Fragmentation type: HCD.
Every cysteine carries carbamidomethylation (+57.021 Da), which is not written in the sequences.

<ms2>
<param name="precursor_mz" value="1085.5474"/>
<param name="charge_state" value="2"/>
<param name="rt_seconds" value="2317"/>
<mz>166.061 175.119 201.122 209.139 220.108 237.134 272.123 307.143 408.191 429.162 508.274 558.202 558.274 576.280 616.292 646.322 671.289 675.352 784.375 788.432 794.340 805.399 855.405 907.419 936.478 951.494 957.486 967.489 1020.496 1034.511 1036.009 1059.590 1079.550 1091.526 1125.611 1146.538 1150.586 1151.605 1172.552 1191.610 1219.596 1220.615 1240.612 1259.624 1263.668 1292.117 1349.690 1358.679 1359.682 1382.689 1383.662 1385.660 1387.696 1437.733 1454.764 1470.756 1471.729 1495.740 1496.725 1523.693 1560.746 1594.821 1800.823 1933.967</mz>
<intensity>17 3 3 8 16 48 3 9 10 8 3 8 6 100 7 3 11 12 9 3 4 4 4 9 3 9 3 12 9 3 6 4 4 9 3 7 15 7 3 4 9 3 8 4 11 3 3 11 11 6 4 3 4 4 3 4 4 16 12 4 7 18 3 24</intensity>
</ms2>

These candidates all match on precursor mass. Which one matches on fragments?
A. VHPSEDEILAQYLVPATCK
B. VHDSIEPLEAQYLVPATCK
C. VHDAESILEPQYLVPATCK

A
b and y ions that find a matching peak: 20 for A, 17 for B and 15 for C.

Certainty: very strong
Ions assigned: {"307.143": "y2", "408.191": "y3", "576.280": "y5", "675.352": "y6", "788.432": "y7", "951.494": "y8", "1079.550": "y9", "1150.586": "y10", "1263.668": "y11", "1933.967": "y17", "967.489": "y17^2", "1036.009": "y18^2", "237.134": "b2", "794.340": "b7", "907.419": "b8", "1020.496": "b9", "1091.526": "b10", "1219.596": "b11", "1495.740": "b13", "1594.821": "b14", "558.274": "y5-18", "209.139": "a2", "429.162": "internal-PSED", "558.202": "internal-PSEDE", "671.289": "internal-PSEDEI"}